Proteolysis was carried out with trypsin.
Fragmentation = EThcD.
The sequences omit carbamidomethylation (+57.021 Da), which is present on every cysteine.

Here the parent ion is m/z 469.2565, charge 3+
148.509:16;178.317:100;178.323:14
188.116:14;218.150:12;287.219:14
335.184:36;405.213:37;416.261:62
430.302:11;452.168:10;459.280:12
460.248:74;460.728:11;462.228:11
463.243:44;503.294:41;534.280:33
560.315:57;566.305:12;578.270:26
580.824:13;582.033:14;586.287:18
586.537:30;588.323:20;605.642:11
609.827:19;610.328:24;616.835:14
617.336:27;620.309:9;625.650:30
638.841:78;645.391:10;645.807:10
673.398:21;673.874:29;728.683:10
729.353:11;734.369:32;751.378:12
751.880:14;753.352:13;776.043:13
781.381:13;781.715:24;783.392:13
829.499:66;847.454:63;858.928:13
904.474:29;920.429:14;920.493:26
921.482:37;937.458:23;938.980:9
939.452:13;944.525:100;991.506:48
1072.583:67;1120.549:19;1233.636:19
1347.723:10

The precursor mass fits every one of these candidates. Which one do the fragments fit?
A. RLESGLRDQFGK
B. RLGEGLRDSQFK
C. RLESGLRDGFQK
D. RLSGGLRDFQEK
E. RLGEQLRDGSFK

Answer: A

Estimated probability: 0.99
Annotation:
mz,ion
188.116,z2
287.219,c2
335.184,z3
416.261,c3
463.243,z4
503.294,c4
560.315,c5
578.270,z5
610.328,c10^2
638.841,c11^2
673.398,c6
734.369,z6
829.499,c7
847.454,z7
904.474,z8
920.493,y8
944.525,c8
991.506,z9
1072.583,c9
1120.549,z10
1233.636,z11